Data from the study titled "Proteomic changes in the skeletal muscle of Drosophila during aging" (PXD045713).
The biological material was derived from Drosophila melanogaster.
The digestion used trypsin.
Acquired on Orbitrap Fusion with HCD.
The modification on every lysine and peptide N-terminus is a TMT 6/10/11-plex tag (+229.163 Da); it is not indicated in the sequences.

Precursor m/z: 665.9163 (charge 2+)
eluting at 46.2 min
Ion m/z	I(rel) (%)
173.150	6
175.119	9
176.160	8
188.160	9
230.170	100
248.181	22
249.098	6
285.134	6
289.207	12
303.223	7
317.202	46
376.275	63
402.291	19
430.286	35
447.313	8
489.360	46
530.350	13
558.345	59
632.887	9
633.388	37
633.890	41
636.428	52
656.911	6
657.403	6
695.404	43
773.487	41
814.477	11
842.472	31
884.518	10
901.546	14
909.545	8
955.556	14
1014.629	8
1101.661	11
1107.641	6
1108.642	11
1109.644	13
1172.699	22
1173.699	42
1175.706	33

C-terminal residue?
Lysine, i.e. K.

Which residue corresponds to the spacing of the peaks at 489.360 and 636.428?
Spacing 147.068 -> phenylalanine (F), residue mass 147.068.

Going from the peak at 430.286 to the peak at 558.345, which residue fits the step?
Here the gap is 128.059, a match for glutamine (Q) with its residue mass of 128.059.

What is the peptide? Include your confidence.
#1 SIQHFLK	0.99

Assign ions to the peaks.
{"y1": 376.28, "y2": 489.36, "y3": 636.43, "y4": 773.49, "y5": 901.55, "y6": 1014.63, "b1": 317.20, "b2": 430.29, "b3": 558.35, "b4": 695.40, "b5": 842.47, "b6": 955.56, "y5-NH3": 884.52, "a1": 289.21, "a2": 402.29, "a3": 530.35, "a5": 814.48, "parent-H2O 2+": 656.91, "parent-NH3 2+": 657.40, "int. HF": 285.13, "cleaved tag": 230.17}

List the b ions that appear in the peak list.
b1, b2, b3, b4, b5 and b6.

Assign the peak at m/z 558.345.
The signal at m/z 558.345 is annotated b3: the first 3 residues (SIQ), charge 1+.

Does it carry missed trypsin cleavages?
Missed sites: 0.

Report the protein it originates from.
Lethal (3) neo38, isoform L (l(3)neo38, A0A0B4KGA3), residues 155 to 161 (not unique: other genes encoding it, 2).